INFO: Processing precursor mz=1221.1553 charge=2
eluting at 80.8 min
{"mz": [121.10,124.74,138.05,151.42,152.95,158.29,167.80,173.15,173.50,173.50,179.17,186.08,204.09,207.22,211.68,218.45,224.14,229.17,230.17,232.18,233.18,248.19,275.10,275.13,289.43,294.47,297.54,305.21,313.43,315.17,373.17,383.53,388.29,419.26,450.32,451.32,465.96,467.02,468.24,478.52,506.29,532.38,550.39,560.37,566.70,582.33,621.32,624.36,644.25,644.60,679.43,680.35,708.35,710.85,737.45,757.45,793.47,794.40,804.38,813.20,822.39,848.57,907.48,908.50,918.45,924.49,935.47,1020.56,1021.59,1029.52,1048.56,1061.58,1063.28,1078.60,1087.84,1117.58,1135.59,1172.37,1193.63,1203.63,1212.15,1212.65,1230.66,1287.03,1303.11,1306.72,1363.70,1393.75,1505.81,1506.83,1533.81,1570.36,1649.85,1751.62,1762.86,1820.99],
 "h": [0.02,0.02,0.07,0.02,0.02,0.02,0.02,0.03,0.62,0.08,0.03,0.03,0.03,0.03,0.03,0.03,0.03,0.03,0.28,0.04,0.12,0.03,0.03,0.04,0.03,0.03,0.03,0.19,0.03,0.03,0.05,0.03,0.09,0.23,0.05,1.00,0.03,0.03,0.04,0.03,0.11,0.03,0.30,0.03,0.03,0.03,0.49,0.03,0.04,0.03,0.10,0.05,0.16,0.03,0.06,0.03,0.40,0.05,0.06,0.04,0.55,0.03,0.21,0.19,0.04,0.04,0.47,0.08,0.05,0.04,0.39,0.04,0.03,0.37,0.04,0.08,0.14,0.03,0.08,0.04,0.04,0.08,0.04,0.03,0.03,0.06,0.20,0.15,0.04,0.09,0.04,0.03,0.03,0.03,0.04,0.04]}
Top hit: (+304.21)-NSDSNLLSLDGLDNEVK(+304.21)
ID confidence: 99%
Mods: a TMTpro tag on the N-terminus and a TMTpro tag on K17; Formula: C91[13C]14H175N23[15N]4O38; Precursor mass error: +0.7 ppm; Intensity explained: 70%; Bond coverage: 16 of 16; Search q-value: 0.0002; Protein's organism: Rattus norvegicus; Observed mass: 2440.296 Da
Matched peaks:
451.32 y(1)
550.39 y(2)
679.43 y(3)
793.47 y(4)
908.50 y(5)
1021.59 y(6)
1078.60 y(7)
1193.63 y(8)
1306.72 y(9)
1393.75 y(10)
1506.83 y(11)
1820.99 y(14)
419.26 b(1)
506.29 b(2)
621.32 b(3)
708.35 b(4)
822.39 b(5)
935.47 b(6)
1048.56 b(7)
1135.59 b(8)
1363.70 b(10)
1533.81 b(12)
532.38 y(2)-18
1061.58 y(7)-17
804.38 b(5)-18
918.45 b(6)-17
1117.58 b(8)-18
1230.66 b(9)-18
680.35 a(4)
794.40 a(5)
907.48 a(6)
1020.56 a(7)
1505.81 a(12)
1212.15 prec-18(2+)
1212.65 prec-17(2+)
315.17 SNL internal
373.17 SLDG internal
305.21 intact tag

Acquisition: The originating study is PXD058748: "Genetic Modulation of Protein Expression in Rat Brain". The biological source of the sample is Rattus norvegicus. The sample: material: whole brain. Cleavage enzyme: trypsin. Tandem mass spectra were obtained on Orbitrap Fusion by means of HCD fragmentation.